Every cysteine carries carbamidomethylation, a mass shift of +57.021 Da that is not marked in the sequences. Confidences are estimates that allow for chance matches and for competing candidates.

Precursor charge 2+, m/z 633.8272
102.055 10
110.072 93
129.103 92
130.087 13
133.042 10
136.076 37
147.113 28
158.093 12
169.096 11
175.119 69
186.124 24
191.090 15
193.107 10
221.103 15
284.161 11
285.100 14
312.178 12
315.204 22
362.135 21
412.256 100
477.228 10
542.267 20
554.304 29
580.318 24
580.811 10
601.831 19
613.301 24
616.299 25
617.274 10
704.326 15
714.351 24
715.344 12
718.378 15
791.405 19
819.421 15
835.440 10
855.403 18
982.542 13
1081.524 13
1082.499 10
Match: HM[+15.9949]GTAVLEPPAK
ID confidence: probable
Monoisotopic mass: 1265.6438 Da
Bonds covered: 4 of 11
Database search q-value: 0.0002
From protein: Phosphoenolpyruvate-protein phosphotransferase (ptsI, A0ABY3ZB37)
Position in protein: 21-32
Neutral mass: 1265.640 Da
Stretches of unproven order: H1-M2, G3-E8, P10-A11
Peaks accounted for:
102.055: immonium E
110.072: immonium H
129.103: y1-H2O
130.087: y1-NH3
147.113: y1
221.103: b2-CH4SO
285.100: b2
315.204: y3
412.256: y4
601.831: p-CH4SO++
791.405: b8-CH4SO
855.403: b8

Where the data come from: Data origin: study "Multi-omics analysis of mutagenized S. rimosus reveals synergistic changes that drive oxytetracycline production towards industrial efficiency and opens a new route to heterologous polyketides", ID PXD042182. Organism(s): Streptomyces rimosus subsp. rimosus. Sample conditions: material: cells. Digestion of the proteins employed trypsin. Mass spectrometer: Q Exactive HF. Note that fragments of known charge are reported as if singly charged.